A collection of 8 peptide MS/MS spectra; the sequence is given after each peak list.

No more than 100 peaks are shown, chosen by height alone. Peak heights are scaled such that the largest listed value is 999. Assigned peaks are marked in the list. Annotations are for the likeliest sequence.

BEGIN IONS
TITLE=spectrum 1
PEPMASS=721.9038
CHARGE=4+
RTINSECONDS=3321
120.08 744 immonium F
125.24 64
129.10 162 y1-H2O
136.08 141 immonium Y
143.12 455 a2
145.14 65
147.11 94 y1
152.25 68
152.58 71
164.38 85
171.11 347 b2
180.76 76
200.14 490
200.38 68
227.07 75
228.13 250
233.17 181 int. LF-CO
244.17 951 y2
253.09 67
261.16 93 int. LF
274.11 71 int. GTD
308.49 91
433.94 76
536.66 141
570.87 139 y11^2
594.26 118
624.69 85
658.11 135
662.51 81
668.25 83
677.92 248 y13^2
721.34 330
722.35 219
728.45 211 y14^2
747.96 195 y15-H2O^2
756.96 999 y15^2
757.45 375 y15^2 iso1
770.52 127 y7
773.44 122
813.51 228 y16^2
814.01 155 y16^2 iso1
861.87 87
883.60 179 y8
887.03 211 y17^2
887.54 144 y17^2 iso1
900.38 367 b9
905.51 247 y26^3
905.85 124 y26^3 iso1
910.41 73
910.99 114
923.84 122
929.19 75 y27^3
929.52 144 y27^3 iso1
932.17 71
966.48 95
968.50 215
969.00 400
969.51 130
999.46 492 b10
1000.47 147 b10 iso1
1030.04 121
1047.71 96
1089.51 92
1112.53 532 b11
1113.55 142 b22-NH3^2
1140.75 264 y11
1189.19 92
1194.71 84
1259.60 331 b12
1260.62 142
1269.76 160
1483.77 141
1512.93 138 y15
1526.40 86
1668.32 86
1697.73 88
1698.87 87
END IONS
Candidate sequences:
#1 VAAADGHYDVLFIGTDVGTVLKVISVPK (prob. 0.99)
Backbone bonds with an ion: 14 of 27 | Organism: Homo sapiens

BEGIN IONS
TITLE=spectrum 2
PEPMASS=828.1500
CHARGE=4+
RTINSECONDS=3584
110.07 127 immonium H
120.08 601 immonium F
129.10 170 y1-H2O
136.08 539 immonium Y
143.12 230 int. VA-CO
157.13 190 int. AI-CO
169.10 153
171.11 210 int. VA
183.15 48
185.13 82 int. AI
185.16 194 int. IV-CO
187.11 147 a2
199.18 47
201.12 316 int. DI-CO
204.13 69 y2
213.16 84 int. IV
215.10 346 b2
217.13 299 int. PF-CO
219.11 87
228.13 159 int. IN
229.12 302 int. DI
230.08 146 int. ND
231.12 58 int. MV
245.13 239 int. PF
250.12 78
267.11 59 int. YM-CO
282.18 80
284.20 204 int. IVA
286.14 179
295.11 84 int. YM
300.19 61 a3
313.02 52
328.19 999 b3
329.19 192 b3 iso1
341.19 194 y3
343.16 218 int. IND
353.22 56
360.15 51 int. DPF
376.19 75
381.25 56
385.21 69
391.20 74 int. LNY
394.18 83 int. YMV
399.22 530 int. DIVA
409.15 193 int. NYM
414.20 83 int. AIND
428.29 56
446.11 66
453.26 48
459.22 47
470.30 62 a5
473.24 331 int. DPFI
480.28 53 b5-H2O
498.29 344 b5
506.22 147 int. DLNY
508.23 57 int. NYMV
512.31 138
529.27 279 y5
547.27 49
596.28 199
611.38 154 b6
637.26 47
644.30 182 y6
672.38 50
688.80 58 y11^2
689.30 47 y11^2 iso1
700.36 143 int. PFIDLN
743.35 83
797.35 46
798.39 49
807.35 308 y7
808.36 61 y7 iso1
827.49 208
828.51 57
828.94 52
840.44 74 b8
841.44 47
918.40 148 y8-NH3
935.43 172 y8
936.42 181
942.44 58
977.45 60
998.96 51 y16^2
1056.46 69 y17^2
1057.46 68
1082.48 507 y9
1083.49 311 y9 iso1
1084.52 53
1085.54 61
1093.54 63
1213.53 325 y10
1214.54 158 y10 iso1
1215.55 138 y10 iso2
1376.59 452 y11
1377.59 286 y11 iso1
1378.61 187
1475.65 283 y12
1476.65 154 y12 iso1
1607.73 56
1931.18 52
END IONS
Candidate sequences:
#1 VDIVAINDPFIDLNYMVYMFQYDSTHGK selected as M+1 (prob. 0.90)
Backbone bonds with an ion: 17 of 27 | Organism: Homo sapiens

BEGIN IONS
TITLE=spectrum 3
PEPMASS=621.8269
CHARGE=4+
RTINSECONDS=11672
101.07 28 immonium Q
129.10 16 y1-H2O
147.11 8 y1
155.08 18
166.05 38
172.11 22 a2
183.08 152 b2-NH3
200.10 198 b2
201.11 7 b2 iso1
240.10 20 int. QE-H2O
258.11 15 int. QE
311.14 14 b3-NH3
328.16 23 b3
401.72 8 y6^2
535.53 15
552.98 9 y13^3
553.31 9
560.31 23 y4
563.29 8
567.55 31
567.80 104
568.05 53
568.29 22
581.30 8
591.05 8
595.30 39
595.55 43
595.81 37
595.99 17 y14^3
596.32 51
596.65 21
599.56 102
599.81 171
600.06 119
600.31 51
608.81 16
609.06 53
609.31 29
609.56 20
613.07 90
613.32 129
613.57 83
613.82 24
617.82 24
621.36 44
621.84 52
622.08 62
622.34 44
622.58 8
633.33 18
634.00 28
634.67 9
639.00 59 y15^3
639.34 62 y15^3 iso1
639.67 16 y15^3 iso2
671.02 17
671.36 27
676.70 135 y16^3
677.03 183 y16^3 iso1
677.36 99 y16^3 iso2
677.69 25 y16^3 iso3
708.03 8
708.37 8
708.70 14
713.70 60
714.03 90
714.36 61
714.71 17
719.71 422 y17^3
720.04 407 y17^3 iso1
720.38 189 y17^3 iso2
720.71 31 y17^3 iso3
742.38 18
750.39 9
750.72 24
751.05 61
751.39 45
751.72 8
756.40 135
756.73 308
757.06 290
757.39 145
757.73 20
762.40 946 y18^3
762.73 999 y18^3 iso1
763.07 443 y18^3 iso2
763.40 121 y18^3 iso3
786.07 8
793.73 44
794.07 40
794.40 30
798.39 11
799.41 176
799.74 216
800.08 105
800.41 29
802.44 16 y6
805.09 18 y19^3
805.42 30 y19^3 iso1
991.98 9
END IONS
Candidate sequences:
#1 AQQELEEQTRRALELEQERK (prob. 0.90)
Backbone bonds with an ion: 10 of 19 | Organism: Homo sapiens

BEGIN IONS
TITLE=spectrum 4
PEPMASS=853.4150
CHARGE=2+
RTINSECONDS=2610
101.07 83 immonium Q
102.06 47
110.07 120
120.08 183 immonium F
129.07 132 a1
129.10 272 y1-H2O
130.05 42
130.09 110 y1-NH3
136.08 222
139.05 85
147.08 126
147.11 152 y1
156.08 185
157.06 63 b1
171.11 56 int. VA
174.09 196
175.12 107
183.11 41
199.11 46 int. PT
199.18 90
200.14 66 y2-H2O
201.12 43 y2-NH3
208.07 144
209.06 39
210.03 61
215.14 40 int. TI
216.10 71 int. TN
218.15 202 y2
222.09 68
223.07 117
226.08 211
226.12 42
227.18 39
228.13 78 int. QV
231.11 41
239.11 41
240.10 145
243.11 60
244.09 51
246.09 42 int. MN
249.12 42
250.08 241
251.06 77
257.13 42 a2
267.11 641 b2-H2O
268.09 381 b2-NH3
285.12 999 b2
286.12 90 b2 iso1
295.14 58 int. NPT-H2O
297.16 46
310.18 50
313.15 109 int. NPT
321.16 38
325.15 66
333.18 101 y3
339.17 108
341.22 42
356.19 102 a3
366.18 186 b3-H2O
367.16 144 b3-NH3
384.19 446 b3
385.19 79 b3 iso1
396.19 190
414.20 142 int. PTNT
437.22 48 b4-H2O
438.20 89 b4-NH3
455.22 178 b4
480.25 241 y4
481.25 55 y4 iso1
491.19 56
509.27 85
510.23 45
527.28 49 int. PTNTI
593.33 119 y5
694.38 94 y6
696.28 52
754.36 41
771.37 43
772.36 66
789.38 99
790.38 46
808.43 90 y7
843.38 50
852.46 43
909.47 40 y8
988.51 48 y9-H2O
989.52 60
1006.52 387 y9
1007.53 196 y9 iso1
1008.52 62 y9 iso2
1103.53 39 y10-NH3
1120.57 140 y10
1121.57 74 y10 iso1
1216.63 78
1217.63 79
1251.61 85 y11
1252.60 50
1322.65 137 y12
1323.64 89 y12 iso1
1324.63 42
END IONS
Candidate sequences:
#1 (ac)-NQVAMNPTNTIFDAK (prob. 0.99)
Backbone bonds with an ion: 14 of 14 | Organism: Homo sapiens

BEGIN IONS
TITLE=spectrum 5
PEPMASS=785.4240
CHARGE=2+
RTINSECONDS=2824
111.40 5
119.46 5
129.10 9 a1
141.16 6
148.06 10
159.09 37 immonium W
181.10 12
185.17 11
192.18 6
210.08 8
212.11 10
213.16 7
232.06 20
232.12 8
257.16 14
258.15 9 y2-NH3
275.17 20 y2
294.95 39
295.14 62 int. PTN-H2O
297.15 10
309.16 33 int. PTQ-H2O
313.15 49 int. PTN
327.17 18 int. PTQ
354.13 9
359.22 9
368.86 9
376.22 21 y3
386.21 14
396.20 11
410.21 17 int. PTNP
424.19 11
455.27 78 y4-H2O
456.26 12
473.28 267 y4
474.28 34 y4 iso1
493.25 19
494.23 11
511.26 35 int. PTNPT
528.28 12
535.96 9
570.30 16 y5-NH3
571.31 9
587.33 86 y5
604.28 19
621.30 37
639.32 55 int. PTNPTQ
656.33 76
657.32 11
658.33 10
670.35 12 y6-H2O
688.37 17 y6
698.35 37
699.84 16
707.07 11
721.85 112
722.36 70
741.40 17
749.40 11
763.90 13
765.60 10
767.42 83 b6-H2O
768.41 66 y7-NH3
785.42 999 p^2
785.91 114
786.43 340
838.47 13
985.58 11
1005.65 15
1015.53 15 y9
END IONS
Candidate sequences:
#1 (carb)-LVWIETPTNPTQK (prob. 0.99)
Backbone bonds with an ion: 6 of 12 | Organism: Homo sapiens

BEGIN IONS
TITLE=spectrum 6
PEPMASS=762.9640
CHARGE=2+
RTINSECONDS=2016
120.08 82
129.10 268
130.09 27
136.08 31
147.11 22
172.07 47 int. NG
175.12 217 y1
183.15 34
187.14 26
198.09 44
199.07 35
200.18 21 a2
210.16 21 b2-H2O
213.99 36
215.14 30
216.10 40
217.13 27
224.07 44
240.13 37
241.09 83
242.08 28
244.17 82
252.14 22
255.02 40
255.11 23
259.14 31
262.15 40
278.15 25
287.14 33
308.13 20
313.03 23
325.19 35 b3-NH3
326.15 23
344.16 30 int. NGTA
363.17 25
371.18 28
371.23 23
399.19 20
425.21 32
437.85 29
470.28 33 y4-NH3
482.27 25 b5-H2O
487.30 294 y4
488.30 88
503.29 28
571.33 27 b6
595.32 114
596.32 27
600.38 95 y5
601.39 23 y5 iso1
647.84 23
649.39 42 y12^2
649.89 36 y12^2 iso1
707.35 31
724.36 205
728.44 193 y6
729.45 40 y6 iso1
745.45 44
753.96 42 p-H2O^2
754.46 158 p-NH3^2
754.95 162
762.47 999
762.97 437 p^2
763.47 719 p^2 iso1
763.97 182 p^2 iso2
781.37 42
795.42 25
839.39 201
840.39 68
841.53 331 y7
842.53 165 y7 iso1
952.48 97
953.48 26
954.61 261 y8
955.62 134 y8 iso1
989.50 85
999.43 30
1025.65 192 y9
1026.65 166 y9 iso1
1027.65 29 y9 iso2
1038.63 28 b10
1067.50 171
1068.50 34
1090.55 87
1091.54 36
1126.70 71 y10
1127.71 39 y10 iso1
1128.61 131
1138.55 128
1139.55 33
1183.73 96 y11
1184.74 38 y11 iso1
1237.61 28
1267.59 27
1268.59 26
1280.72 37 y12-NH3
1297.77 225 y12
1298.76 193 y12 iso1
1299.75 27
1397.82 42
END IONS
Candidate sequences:
#1 KVNGTAIIQLPSKR (prob. 0.99)
Backbone bonds with an ion: 10 of 13 | Organism: Homo sapiens

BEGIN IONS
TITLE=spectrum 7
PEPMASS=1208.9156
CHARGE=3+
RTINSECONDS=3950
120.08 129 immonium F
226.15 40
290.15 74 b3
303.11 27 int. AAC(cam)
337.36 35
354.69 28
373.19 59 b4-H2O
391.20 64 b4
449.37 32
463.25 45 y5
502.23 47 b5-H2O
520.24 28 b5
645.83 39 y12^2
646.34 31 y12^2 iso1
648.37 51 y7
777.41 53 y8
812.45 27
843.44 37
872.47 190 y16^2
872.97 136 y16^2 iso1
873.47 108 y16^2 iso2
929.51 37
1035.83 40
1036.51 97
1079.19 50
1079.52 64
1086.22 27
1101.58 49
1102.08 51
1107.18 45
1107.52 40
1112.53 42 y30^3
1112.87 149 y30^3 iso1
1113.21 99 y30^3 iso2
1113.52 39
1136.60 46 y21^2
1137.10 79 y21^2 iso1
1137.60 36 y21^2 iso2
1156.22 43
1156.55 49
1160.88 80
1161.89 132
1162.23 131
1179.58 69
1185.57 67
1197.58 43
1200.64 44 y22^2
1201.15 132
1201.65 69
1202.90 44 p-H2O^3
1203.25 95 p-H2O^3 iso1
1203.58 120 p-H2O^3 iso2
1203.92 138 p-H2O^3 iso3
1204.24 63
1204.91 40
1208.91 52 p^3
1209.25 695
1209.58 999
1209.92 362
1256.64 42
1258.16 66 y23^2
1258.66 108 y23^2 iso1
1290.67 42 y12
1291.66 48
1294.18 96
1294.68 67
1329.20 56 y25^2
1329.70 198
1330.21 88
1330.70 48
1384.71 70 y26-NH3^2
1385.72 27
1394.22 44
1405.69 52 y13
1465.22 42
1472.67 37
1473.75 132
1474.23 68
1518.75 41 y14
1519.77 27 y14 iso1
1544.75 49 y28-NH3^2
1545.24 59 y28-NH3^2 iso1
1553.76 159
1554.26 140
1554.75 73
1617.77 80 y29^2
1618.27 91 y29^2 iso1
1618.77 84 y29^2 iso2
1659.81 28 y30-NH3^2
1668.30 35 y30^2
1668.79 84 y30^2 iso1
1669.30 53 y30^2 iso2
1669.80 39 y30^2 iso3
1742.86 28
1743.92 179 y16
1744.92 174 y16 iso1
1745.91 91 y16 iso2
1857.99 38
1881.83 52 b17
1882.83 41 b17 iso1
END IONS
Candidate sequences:
#1 AAFTEC(cam)C(cam)QAADKAAC(cam)LLPKLDELRDEGKASSAK (prob. 0.90)
Backbone bonds with an ion: 14 of 32 | Organism: Homo sapiens

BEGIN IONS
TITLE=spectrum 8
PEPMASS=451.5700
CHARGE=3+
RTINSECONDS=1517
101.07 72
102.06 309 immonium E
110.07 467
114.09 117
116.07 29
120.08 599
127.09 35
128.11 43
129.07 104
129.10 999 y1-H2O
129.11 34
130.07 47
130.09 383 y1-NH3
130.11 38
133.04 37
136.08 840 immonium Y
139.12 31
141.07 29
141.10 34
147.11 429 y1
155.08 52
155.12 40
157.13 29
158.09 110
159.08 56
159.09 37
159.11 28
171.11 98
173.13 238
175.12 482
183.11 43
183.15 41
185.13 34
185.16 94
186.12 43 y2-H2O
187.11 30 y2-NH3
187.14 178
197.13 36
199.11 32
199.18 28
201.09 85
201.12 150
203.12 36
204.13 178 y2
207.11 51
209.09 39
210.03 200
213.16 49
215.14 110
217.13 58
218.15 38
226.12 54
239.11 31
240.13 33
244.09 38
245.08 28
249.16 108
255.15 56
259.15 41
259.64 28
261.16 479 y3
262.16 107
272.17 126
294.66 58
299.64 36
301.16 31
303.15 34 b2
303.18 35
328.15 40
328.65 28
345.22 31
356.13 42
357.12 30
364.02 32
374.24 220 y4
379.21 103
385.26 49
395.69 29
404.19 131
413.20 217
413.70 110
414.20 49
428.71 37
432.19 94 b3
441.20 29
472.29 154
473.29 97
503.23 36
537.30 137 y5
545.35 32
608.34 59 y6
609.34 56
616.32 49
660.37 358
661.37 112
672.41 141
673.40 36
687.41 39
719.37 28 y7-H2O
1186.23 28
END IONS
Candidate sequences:
#1 (carb)-MKEIAEAYLGGK (prob. 0.99)
Backbone bonds with an ion: 8 of 11 | Organism: Homo sapiens

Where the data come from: Sample from Homo sapiens. Proteins were cut into peptides with trypsin. The spectra were recorded with HCD fragmentation.